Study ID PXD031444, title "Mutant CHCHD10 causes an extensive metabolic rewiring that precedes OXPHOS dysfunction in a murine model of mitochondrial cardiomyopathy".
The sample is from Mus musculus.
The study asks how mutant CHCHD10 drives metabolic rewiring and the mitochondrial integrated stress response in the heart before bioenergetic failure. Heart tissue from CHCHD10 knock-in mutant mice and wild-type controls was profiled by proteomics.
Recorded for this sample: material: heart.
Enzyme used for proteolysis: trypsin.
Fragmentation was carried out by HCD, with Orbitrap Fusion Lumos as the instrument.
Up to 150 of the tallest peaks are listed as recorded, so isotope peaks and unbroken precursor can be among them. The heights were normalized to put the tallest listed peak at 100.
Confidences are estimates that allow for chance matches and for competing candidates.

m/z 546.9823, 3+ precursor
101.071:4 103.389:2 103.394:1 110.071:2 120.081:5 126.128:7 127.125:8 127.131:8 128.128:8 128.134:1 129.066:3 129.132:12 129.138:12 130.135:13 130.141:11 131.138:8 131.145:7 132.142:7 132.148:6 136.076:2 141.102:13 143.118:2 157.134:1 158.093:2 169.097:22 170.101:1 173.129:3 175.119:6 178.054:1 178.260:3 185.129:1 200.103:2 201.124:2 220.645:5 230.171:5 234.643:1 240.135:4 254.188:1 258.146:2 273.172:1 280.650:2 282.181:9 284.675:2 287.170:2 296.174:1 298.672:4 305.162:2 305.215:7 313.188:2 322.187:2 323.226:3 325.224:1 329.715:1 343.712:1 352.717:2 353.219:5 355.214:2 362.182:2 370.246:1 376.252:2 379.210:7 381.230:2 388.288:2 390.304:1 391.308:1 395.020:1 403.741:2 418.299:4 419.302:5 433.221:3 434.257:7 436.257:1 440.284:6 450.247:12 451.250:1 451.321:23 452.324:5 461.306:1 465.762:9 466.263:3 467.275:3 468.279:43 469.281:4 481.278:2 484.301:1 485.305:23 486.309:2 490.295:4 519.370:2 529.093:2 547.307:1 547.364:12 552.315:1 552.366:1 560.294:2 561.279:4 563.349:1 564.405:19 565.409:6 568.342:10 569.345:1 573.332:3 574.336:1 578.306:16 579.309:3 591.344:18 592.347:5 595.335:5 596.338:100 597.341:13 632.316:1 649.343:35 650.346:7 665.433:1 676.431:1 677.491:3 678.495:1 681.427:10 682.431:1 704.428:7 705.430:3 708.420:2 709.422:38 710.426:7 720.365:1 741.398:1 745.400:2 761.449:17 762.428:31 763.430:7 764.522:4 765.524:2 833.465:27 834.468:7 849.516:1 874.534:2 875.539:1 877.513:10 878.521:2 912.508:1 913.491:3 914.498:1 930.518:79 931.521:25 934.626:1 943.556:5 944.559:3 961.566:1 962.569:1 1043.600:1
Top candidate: (tmtpro)-YQIPALAQAGFR (very strong)
Modifications: a TMTpro tag on the N-terminus; Formula: C70[13C]7H120N18[15N]2O19; Bond coverage: 11 of 11; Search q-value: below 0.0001; From protein: Bifunctional epoxide hydrolase 2 (Ephx2, P34914); Observed mass: 1637.925 Da; Stretches of unproven order: none
Marked peaks:
175.119 y1
322.187 y2
379.210 y3
450.247 y4
578.306 y5
649.343 y6
762.428 y7
833.465 y8
930.518 y9
465.762 y9 2+
1043.600 y10
468.279 b1
596.338 b2
709.422 b3
877.513 b5
158.093 y1-NH3
305.162 y2-NH3
362.182 y3-NH3
433.221 y4-NH3
561.279 y5-NH3
632.316 y6-NH3
745.400 y7-NH3
913.491 y9-NH3
440.284 a1
568.342 a2
681.427 a3
849.516 a5
129.066 internal-AG
141.102 internal-PA-CO
157.134 internal-AL-CO
169.097 internal-PA
185.129 internal-AL
200.103 internal-AQ
282.181 internal-IPA
313.188 internal-LAQ
353.219 internal-PALA
481.278 internal-PALAQ
552.315 internal-PALAQA
101.071 immonium Q
120.081 immonium F
136.076 immonium Y
305.215 intact tag
126.128 reporter ion
127.125 reporter ion
127.131 reporter ion
128.128 reporter ion
128.134 reporter ion
129.132 reporter ion
129.138 reporter ion
130.135 reporter ion
130.141 reporter ion
131.138 reporter ion
131.145 reporter ion
132.142 reporter ion
132.148 reporter ion
170.101 internal-PA 13C
451.250 y4 13C
466.263 y9 2+ 13C
469.281 b1 13C
569.345 a2 13C
579.309 y5 13C
597.341 b2 13C
650.346 y6 13C
682.431 a3 13C
710.426 b3 13C
763.430 y7 13C
834.468 y8 13C
878.521 b5 13C
914.498 y9-NH3 13C
931.521 y9 13C